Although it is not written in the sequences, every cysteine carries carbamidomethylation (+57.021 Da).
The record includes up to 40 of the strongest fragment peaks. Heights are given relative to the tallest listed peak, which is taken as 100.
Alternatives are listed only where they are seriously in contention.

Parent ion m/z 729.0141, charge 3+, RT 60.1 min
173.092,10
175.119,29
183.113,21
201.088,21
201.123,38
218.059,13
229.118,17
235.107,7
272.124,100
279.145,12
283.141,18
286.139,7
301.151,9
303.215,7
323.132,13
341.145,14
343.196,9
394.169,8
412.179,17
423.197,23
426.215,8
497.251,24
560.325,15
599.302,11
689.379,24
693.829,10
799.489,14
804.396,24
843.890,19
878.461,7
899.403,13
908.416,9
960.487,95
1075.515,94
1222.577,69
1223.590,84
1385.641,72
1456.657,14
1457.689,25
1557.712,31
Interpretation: AAEVEGATAYFDGVDEAWKR 99%
Formula: C97H141N25O33
Precursor mass error: +3.7 ppm
Intensity explained: 74%
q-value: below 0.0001
Annotation: 175.12 y1+, 303.22 y2+, 560.33 y4+, 689.38 y5+, 804.40 y6+, 960.49 y8+, 1075.52 y9+, 1222.58 y10+, 1385.64 y11+, 1456.66 y12+, 1557.71 y13+, 272.12 b3+, 899.40 y16-NH3++, 173.09 int(AT), 201.09 int(AE), 201.12 int(EV-CO), 229.12 int(EV), 235.11 int(AY), 286.14 int(VEG), 301.15 int(GATA), 1223.59 y10+ 13C

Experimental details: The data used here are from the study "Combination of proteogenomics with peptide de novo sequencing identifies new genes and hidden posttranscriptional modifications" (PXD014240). Derived from Sordaria macrospora. Recorded for this sample: strain: R19027 (wild type); genotype: wild type; genome: PRJNA391581; material: mycelium; time: 7 days; medium: BMM liquid medium; method: trypsin digestion, pH 8. Enzyme: trypsin.